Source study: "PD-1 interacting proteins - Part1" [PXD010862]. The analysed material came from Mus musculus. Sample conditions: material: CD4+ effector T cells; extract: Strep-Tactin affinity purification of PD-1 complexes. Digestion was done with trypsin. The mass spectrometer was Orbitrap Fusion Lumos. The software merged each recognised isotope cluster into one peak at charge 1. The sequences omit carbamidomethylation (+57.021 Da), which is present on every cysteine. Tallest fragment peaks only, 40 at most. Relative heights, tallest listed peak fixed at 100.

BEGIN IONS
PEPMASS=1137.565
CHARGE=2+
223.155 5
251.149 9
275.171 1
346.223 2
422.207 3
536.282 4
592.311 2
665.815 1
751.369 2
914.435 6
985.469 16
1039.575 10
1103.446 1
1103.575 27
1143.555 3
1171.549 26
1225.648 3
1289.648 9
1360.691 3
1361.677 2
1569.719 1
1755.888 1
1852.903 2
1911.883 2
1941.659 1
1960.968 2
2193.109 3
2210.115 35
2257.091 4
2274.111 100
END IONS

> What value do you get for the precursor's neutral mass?
From (m/z − 1.00728) × 2 we get 2273.115 Da.

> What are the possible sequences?
HLLGDTNYAWPTAEIAVM[+15.9949]GAK
Confidence: firm, 99%
Competing matches: n/a

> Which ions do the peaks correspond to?
p: 2274.111
y11: 1103.575
b10: 1171.549
b9: 985.469
y11-CH4SO: 1039.575
b2: 251.149
y12: 1289.648
b8: 914.435
a2: 223.155
b5: 536.282
y13: 1360.691
y12-CH4SO: 1225.648
y4: 422.207
a10: 1143.555
b7: 751.369
b17: 1852.903
b3-H2O: 346.223
y6: 592.311
y3: 275.171
b14: 1569.719

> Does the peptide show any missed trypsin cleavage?
The peptide contains none.

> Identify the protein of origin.
Propionyl-CoA carboxylase beta chain, mitochondrial (Pccb, Q99MN9), residues 448 to 468.

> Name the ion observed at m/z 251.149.
The peak at m/z 251.149 belongs to b2, i.e. the first 2 residues (HL), charge 1+.